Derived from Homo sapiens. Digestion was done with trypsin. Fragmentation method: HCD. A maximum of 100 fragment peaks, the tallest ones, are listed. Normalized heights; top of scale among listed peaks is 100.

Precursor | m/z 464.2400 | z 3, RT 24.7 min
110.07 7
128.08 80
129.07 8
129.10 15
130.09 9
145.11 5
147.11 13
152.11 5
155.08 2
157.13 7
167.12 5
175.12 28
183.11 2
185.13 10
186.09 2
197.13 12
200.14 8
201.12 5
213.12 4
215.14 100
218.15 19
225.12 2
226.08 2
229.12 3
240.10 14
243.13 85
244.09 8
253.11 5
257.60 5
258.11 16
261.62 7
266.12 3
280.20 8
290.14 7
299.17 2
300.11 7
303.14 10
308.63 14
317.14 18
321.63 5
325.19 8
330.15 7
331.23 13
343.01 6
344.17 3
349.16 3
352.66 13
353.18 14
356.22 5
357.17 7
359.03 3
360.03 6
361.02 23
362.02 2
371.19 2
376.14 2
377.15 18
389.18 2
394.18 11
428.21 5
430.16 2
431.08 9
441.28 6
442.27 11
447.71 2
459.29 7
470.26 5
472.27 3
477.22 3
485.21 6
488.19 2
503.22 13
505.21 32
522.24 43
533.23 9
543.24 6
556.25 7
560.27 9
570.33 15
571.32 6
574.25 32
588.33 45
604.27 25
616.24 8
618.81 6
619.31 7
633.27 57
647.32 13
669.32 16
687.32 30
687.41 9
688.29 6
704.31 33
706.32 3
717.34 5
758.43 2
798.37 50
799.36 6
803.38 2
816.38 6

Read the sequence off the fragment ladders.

Precursor m/z = 464.2400, charge = 3+, neutral mass = 1389.698 Da.

y-ion ladder, read starting at the C-terminus, from H2O plus a proton (19.018):
y1 147.11: +128.09 = K
y2 218.15: +71.04 = A
y3 331.23: +113.08 = L/I
y4 459.29: +128.06 = Q
y5 588.33: +129.04 = E
y7 758.43: +170.10 = tentatively A + V, or G + L/I, order unknown
Mass difference, last y ion to MH+: 632.28 = a gap, left open

b series, read from the N-terminus, beginning at a proton (1.007):
b ion 240.10: +239.09 = a gap, left open
b ion 377.15: +137.05 = H
b ion 505.21: +128.06 = Q
b ion 633.27: +128.06 = Q
b ion 704.31: +71.04 = A
b ion 803.38: +99.07 = V

Putting the steps together: <239.09>HQQAVEQLAK. This is not a full sequence. L = Leu or Ile.

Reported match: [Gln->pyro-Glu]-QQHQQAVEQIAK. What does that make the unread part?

- [Gln->pyro-Glu]-QQ: calculated 239.091, observed 239.09
Peptide mass: 1389.700 Da (calculated).

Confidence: 90%
Fragment annotation: 633.27 b5, 588.33 y5, 522.24 int(QHQQ), 704.31 b6, 505.21 b4, 218.15 y2, 317.14 b5++, 377.15 b3, 129.10 y1-H2O, 570.33 y5-H2O, 240.10 b2, 308.63 b5-NH3++, 147.11 y1, 331.23 y3, 352.66 b6++, 394.18 int(QHQ), 442.27 y4-NH3, 130.09 y1-NH3, 616.24 b5-NH3, 200.14 y2-H2O, 459.29 y4, 110.07 Imm-H, 357.17 int(VEQ), 441.28 y4-H2O, 428.21 int(QAVE), 253.11 b4++, 201.12 y2-NH3, 470.26 int(VEQI), 349.16 a3, 477.22 a4, 803.38 b7, 371.19 int(EQI), 758.43 y7, 488.19 b4-NH3, 299.17 int(QAV)